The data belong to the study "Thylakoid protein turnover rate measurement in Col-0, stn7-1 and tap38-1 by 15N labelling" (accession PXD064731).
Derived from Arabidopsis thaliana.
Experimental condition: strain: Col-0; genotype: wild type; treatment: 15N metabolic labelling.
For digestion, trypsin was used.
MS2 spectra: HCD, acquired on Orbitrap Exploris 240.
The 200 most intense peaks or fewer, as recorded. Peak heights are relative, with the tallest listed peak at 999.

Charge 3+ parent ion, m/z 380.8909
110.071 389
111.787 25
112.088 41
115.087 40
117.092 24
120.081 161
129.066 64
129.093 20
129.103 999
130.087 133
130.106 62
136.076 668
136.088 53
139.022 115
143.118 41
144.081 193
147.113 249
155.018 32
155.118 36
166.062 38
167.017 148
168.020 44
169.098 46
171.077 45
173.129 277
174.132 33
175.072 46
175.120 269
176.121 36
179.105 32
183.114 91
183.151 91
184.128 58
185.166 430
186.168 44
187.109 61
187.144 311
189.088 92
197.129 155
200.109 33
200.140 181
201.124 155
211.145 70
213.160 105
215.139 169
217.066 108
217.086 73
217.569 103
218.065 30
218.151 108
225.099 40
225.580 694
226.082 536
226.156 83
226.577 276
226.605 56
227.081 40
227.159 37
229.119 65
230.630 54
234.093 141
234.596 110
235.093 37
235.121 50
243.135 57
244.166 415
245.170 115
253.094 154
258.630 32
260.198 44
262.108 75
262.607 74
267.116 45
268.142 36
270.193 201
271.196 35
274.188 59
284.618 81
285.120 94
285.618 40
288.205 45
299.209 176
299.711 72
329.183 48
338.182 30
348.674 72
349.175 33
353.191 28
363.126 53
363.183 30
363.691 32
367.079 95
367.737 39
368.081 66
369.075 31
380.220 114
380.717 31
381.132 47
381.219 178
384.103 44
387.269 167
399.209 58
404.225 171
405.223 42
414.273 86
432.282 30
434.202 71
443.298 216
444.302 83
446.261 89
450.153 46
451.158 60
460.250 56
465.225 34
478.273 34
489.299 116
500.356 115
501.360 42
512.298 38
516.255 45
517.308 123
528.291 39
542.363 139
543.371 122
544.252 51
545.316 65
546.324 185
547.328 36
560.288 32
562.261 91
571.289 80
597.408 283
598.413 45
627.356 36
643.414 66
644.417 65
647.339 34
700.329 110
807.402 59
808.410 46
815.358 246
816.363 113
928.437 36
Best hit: YKDHPLIVR
Posterior probability: 0.99
Modifications: none; Molecular formula: C53H85N15O13; Intensity explained: 17%; Bonds covered: 7 of 8; Residues whose order the peaks leave open: K2-D3
Assigned peaks: 175.120 (y1) | 274.188 (y2) | 387.269 (y3) | 500.356 (y4) | 597.408 (y5) | 299.209 (y5++) | 367.737 (y6++) | 489.299 (y8++) | 544.252 (b4) | 516.255 (a4) | 110.071 (H immonium) | 112.088 (R-NH3 immonium) | 136.076 (Y immonium) | 176.121 (y1 isotope) | 299.711 (y5++ isotope) | 501.360 (y4 isotope) | 598.413 (y5 isotope)